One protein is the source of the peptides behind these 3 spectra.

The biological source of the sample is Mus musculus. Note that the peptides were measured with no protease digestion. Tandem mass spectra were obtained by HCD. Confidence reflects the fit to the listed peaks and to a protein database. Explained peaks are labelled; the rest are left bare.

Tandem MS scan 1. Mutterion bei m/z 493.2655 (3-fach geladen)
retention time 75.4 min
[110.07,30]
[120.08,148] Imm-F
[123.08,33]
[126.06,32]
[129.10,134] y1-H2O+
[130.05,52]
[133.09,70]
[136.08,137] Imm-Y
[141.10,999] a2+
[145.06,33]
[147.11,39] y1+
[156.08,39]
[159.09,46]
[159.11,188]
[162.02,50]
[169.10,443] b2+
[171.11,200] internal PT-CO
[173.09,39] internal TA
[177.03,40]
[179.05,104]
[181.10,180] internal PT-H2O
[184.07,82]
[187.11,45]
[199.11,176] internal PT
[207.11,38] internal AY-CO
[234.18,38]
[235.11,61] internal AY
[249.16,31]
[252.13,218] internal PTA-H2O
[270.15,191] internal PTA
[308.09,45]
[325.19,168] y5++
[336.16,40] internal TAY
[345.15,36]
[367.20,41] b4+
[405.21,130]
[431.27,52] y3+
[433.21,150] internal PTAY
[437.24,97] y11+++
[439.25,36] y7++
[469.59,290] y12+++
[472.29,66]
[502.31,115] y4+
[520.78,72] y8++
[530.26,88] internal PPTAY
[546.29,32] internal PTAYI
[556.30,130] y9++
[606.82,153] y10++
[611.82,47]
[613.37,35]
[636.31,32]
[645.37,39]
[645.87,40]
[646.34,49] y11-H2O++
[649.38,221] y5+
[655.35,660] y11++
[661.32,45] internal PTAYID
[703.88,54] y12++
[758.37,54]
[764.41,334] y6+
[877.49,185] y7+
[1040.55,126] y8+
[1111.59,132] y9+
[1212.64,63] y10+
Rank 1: APPTAYIDFARQK
Match confidence: near certain

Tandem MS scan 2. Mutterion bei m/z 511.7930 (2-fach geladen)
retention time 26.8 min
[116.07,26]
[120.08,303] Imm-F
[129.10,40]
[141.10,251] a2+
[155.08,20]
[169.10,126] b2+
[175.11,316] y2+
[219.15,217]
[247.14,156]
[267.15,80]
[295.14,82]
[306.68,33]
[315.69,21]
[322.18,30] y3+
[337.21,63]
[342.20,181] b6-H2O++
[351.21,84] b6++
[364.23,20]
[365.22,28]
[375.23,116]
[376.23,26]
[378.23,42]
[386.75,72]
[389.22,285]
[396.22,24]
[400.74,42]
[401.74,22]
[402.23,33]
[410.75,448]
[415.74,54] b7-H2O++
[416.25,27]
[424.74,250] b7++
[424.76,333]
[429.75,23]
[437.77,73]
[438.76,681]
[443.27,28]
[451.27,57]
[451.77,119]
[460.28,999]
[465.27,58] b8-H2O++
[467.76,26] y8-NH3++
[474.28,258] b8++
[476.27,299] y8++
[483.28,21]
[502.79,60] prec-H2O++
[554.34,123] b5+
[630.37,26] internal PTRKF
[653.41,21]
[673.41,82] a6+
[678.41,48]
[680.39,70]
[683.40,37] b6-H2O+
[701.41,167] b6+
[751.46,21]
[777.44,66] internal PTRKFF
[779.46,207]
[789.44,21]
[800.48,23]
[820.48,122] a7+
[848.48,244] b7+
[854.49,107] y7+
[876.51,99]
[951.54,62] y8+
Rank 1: APTRKFFVG
Match confidence: near certain

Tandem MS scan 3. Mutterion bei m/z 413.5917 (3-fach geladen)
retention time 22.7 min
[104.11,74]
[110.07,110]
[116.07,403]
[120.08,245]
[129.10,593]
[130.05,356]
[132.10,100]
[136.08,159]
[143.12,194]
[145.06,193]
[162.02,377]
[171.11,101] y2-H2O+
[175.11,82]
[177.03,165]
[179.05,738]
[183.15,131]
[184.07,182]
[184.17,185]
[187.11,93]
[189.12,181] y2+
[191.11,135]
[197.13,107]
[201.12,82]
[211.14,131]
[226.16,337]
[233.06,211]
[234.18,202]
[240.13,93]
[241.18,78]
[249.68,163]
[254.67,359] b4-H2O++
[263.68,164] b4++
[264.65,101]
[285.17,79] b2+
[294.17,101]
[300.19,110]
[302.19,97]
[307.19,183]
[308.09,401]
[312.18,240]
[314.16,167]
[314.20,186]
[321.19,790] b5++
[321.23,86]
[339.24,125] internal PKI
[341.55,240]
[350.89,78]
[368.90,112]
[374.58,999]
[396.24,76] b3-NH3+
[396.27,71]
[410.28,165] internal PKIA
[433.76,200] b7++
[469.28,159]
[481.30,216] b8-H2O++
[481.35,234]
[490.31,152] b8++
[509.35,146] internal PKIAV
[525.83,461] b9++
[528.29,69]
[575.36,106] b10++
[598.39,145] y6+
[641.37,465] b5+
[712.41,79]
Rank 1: RQKLDPKIAVA
Match confidence: near certain

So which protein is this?
Triosephosphate isomerase (Tpi1, P17751).

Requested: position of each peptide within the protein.
APTRKFFVG (2-10), APPTAYIDFARQK (43-55), RQKLDPKIAVA (53-63).

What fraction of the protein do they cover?
Covered: 30 of 249 residues = 12%.